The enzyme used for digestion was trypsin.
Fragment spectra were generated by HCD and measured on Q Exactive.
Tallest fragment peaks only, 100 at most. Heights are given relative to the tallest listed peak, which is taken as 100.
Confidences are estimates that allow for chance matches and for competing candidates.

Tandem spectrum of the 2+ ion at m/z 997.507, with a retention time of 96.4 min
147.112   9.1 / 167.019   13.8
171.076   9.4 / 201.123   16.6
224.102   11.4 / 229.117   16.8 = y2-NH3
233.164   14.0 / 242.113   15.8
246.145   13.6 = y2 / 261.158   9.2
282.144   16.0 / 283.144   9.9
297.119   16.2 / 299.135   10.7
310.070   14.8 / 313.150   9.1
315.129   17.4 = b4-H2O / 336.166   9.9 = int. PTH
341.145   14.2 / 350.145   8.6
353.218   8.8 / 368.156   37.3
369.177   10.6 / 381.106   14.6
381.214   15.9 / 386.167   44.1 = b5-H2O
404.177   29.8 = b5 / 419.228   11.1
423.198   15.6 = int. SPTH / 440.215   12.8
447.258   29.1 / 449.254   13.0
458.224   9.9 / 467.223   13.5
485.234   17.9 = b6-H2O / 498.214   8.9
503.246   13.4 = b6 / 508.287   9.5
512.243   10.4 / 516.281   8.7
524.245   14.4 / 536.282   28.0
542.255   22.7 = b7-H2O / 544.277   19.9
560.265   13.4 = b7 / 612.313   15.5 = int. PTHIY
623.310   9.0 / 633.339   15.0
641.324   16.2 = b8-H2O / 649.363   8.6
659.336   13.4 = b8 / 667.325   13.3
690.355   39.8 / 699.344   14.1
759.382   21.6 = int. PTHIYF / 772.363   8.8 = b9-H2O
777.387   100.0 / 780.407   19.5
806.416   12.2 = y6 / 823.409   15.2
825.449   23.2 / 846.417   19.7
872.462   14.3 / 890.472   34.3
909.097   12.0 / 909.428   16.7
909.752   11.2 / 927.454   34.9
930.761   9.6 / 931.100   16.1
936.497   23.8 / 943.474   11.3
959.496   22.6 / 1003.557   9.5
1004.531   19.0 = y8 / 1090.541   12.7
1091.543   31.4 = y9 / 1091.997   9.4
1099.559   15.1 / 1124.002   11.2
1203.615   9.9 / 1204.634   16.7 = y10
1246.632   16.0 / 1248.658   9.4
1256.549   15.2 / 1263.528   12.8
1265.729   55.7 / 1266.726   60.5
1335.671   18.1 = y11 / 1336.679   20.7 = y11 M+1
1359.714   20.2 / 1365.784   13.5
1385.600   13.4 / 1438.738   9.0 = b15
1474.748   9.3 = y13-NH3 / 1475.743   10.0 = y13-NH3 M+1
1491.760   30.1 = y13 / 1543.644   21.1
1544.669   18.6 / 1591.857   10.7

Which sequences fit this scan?
1. SGSTAVGVMISPTHIYFIN [high, 99%]